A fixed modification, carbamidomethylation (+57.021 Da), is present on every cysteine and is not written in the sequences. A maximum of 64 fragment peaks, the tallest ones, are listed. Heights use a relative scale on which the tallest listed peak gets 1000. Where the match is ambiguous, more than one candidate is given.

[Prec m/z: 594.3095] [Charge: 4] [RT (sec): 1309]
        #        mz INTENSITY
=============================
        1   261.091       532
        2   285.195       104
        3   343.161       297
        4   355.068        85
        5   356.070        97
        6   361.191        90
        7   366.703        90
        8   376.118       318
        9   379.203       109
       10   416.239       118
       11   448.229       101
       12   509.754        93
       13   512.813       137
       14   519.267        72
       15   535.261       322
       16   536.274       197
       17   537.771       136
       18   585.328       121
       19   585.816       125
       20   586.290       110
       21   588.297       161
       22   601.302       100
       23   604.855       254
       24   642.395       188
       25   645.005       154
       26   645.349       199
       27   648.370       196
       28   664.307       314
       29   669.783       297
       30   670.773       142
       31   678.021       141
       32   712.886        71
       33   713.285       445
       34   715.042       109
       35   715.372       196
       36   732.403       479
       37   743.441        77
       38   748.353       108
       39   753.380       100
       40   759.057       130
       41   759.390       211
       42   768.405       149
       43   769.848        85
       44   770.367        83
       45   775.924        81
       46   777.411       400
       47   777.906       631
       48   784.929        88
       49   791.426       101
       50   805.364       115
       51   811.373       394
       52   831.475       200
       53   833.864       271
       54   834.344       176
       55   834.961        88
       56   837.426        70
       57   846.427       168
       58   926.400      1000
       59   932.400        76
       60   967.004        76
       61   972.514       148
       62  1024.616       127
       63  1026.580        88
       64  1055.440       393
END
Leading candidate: VDQVIQHPTFGTGYVSAVRGDK
Probability correct: 90%
Modified residues: none; Theoretical neutral mass: 2373.2077 Da; Bonds covered: 7 of 21; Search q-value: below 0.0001; Protein match: Uncharacterized protein (MXAN_3716, Q1D621); Taxon: Myxococcus xanthus; Measured neutral mass: 2373.209 Da; Residues the ladder does not order: D2-Q3, I5-Q6, P8-Y14, S16-K22
Assignments: 732.403 (y7), 366.703 (y7++), 831.475 (y8), 416.239 (y8++), 777.906 (y15++), 846.427 (y16++), 967.004 (y18++), 645.005 (y18+++), 678.021 (y19+++), 759.057 (y21+++), 343.161 (b3), 715.372 (y7-NH3), 837.426 (y16-H2O++), 759.390 (y21+++ M+1)
Likely co-fragmented peptide: MEDFESSWR, charge 2, m/z 593.74; its peaks: 261.091 (b2), 376.118 (b3), 448.229 (y3), 535.261 (y4), 664.307 (y5), 811.373 (y6), 926.400 (y7), 1055.440 (y8)

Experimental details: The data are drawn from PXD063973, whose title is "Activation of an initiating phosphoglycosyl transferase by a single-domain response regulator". This sample is of Myxococcus xanthus DK 1622 origin. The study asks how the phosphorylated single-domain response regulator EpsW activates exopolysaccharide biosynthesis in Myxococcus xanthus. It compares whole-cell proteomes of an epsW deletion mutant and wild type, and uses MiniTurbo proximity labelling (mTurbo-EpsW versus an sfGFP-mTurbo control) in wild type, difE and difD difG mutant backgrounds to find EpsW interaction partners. Sample conditions: strain: DK1622 background; material: cells. Proteins were digested with trypsin. Recorded with HCD fragmentation (instrument: Orbitrap Exploris 480).